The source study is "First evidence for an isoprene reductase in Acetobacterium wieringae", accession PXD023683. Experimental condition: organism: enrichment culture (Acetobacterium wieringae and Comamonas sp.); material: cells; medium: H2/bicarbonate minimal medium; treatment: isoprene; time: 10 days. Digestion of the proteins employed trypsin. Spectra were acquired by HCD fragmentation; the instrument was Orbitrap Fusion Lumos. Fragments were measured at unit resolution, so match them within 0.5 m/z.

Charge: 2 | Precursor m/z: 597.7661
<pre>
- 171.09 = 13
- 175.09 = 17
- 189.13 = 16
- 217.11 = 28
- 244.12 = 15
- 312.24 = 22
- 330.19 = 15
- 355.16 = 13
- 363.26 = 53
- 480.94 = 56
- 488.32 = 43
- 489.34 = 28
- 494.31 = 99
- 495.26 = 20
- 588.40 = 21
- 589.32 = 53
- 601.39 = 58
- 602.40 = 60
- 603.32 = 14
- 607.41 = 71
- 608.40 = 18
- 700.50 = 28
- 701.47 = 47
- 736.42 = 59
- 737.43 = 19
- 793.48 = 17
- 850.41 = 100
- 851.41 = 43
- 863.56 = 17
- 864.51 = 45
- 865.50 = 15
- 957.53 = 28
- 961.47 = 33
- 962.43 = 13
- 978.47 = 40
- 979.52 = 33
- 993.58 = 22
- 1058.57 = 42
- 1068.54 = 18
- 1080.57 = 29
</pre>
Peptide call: TDQNEIMGMR 0.99
Mass error: +0.6 ppm | Share of listed intensity explained: 47% | Backbone bonds with an ion: 7 of 9 | Observed mass: 1193.518 Da
Fragment matches: y7 (850.41), y4 (494.31), y5 (607.41), y6 (736.42), y3 (363.26), b6 (701.47), y7 M+1 (851.41), y8 (978.47), b2 (217.11), b5 (588.40), y4 M+1 (495.26), y6 M+1 (737.43), y5 M+1 (608.40), y1 (175.09), a2 (189.13)